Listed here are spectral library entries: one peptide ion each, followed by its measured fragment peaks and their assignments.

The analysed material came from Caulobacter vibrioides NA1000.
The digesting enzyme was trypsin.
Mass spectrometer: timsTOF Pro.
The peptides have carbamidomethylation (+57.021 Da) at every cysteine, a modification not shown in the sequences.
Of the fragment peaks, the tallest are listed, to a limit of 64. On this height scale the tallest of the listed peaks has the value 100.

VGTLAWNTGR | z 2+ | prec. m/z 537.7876
232.133	2	?
240.134	5	b3-18
258.144	7	b3
280.161	2	?
306.593	3	?
325.183	2	?
325.221	6	?
326.209	2	?
333.184	2	y3
334.188	3	?
343.125	3	?
343.193	3	int GTLA
343.232	24	a4
348.209	2	?
353.218	2	b4-18
354.223	3	?
371.224	2	b4
371.236	2	?
382.133	2	?
396.262	3	?
399.239	3	?
409.723	5	?
414.273	3	?
424.251	4	b5-18
430.201	2	y4-17
435.182	2	?
441.688	2	?
442.259	3	b5
447.232	21	y4
450.747	3	?
459.197	3	int WNTG
479.252	6	y9-18^2
479.749	7	y9-17^2
488.254	2	y9^2
506.781	3	?
507.276	4	?
509.237	2	?
512.227	3	?
517.732	4	?
519.775	2	?
520.765	2	?
522.320	2	?
571.277	2	?
590.735	2	?
599.261	3	?
611.339	2	?
611.360	3	?
628.228	2	?
633.309	87	y5
644.248	2	?
648.778	2	?
688.328	3	?
704.344	100	y6
706.367	5	?
724.383	3	b7-18
731.348	2	?
732.847	2	?
817.428	22	y7
817.436	10	?
861.366	2	?
918.477	9	y8
975.504	19	y9
1056.557	36	?
1074.567	20	precursor
Est. probability: 99%